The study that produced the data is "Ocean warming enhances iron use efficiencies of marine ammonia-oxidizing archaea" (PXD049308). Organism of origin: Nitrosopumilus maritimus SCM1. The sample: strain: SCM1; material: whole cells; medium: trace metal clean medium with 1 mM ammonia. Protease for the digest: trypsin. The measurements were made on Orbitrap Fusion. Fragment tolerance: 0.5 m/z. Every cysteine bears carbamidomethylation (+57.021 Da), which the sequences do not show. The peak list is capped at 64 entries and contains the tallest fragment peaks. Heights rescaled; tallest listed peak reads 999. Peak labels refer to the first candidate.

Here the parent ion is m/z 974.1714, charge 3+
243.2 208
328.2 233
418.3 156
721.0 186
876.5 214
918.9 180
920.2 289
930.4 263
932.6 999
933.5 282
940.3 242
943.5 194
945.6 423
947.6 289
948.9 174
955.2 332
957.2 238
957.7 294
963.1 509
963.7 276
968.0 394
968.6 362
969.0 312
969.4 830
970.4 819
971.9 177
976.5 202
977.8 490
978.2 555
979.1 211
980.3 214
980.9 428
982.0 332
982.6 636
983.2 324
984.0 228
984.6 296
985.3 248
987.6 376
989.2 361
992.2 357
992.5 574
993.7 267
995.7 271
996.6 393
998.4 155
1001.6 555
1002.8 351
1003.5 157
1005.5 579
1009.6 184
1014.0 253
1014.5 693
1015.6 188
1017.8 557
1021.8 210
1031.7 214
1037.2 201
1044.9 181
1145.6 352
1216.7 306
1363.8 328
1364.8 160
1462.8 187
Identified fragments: 932.6 y9 | 1014.5 b10 | 945.6 b18++ | 996.6 b10-H2O | 968.6 prec-H2O+++ | 1145.6 y11 | 1363.8 y13 | 1216.7 y12 | 933.5 y9 13C | 1031.7 y10 | 243.2 b2 | 1015.6 b10 13C | 1462.8 y14 | 721.0 b14-H2O++ | 1364.8 y13 13C | 1003.5 y19++ | 418.3 y4
Suggested sequence: IEVEAGDSNVPFTVVFANVGTQDITGIK
Estimated probability: 90%
Lower-ranked matches: none
Theoretical neutral mass: 2919.4866 Da
Species: Nitrosopumilus maritimus
Precursor neutral mass: 2919.492 Da
Residues the ladder does not order: I1-E2, V3-N9, P11-V14, G20-I24, T25-K28